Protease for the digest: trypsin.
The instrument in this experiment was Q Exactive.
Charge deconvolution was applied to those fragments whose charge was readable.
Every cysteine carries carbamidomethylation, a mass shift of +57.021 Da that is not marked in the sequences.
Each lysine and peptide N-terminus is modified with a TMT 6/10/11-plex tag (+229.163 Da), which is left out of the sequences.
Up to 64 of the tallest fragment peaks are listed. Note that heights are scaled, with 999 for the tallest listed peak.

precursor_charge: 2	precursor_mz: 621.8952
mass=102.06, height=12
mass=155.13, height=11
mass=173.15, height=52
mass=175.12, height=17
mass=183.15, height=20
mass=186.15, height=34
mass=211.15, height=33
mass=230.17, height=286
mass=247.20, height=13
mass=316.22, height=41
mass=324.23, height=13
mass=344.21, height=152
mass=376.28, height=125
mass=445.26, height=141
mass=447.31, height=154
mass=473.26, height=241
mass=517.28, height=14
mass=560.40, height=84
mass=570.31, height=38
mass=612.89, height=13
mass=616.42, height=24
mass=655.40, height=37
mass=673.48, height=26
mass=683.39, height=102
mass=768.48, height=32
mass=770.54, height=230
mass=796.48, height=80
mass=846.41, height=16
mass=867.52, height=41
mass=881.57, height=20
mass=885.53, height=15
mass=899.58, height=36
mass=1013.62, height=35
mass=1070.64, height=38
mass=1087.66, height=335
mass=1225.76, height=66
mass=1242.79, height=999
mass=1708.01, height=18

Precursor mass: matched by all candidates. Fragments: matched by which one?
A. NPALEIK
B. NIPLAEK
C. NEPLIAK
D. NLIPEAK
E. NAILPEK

C, which is NEPLIAK. b and y ions that find a matching peak: 4 for A, 4 for B, 12 for C, 6 for D and 4 for E.

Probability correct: 0.99
Interpreted peaks:
- precursor, 1242.79
- intact tag, 230.17
- b2, 473.26
- y5, 770.54
- y2, 447.31
- b1, 344.21
- a2, 445.26
- y1, 376.28
- b4, 683.39
- y3, 560.40
- b5, 796.48
- b6, 867.52
- a1, 316.22
- b3, 570.31
- a4, 655.40
- y6, 899.58
- internal PL, 211.15
- a5, 768.48
- y4, 673.48
- y6-H2O, 881.57
- internal PL-CO, 183.15
- precursor-H2O++, 612.89
- internal PLI, 324.23
- immonium E, 102.06